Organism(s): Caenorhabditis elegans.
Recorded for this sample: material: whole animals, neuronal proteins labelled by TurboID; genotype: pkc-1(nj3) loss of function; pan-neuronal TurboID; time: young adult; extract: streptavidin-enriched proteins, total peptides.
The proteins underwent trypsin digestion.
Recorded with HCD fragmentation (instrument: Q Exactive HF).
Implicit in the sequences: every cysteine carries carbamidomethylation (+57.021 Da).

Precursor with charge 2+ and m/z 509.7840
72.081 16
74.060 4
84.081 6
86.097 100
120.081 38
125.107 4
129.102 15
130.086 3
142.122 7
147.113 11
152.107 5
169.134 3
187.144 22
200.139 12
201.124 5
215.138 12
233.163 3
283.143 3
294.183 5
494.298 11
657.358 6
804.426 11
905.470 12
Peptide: LTFYSLFK (prob. 0.99)
Monoisotopic mass: 1017.5535 Da; Error: -0.1 ppm; Share of listed intensity explained: 83%; Cleavages seen: 6 of 7; Organism: Caenorhabditis elegans; Neutral mass: 1017.553 Da
Assigned peaks: {"y1+": 147.113, "y2+": 294.183, "y4+": 494.298, "y5+": 657.358, "y6+": 804.426, "y7+": 905.470, "b2+": 215.138, "y1-H2O+": 129.102, "y1-NH3+": 130.086, "a2+": 187.144, "int(SL)": 201.124, "Imm-T": 74.060, "Imm-K-NH3": 84.081, "Imm-L/I": 86.097, "Imm-F": 120.081}